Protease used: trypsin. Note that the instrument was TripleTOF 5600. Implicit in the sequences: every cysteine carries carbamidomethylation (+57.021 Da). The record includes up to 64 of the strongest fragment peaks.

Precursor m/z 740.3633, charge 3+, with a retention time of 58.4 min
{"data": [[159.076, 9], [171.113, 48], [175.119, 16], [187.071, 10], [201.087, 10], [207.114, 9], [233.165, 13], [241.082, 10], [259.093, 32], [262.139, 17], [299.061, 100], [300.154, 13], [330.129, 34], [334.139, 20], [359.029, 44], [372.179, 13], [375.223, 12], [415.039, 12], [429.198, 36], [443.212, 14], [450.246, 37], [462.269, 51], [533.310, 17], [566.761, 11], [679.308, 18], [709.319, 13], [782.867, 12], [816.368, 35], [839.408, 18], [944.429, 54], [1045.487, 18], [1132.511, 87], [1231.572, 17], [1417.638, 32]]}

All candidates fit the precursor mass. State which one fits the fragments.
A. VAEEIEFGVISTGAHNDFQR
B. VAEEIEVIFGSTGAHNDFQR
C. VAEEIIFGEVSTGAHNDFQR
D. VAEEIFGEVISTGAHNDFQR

C (VAEEIIFGEVSTGAHNDFQR). Matched b and y fragment ions: 12 for A, 12 for B, 16 for C and 12 for D.

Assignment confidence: 99%
What each peak is: 159.076 (int. TG); 171.113 (b2); 175.119 (y1); 187.071 (int. GE); 201.087 (int. AE); 241.082 (int. EE-18); 259.093 (int. EE); 300.154 (b3); 330.129 (int. AEE); 334.139 (int. FGE); 372.179 (int. EEI); 429.198 (b4); 443.212 (int. AEEI); 450.246 (y3); 566.761 (y10^2); 679.308 (y5); 709.319 (y13^2); 782.867 (y14^2); 816.368 (y6); 839.408 (y15^2); 944.429 (y8); 1045.487 (y9); 1132.511 (y10); 1231.572 (y11); 1417.638 (y13)